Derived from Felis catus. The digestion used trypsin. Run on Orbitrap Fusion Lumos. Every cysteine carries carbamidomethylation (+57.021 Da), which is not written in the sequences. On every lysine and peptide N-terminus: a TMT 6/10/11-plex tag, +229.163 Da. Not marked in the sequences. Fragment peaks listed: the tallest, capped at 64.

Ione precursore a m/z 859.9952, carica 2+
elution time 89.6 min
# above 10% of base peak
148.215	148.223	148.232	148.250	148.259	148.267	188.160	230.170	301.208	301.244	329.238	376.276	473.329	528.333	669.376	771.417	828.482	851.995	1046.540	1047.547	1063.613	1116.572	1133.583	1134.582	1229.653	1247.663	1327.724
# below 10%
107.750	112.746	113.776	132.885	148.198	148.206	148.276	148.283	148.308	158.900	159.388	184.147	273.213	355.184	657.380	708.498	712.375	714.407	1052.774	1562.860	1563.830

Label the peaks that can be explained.
  376.276 y1 +K
  473.329 y2 +P
  301.208 b1 +A
  528.333 b3 +LN
  657.380 b4 +E
  714.407 b5 +G
  771.417 b6 +G
  1046.540 b8 +FQ
  1133.583 b9 +S
  1116.572 b9-17
  1229.653 b10-17
  273.213 a1
  230.170 tag ion

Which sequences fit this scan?
ALNEGGFQSIPK, 0.99